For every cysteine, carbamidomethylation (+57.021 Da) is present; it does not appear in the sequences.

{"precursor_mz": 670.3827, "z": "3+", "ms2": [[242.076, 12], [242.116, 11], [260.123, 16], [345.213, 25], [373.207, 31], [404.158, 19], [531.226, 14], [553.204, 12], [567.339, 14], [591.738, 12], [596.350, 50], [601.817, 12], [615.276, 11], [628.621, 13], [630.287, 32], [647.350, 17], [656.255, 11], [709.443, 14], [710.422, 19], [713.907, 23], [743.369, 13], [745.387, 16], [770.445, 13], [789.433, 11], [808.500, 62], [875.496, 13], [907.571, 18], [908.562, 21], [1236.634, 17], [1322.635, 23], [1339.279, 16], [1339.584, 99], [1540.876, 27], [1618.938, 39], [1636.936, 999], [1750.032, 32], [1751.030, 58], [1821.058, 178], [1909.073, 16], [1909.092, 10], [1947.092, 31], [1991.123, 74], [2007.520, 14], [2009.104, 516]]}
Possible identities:
* TSALPINQIAAVSK(+86.04)RPEK | 0.20
* TSALPINQIAAVSKRPEK(+86.04) | 0.15
Peak annotations for the leading candidate: b3-H2O at 242.116 | b3 at 260.123 | a4 at 345.213 | b4 at 373.207 | y12++ at 713.907 | y13++ at 770.445 | b15-H2O at 1618.938 | b15 at 1636.936 | y15 at 1750.032 | y15 iso1 at 1751.030 | y16 at 1821.058

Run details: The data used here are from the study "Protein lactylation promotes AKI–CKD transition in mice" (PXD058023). Material from Mus musculus was analysed. The proteins underwent trypsin digestion. Instrument used: timsTOF Pro. The peak lists were processed by MaxQuant, which moves fragments of known charge to their 1+ m/z.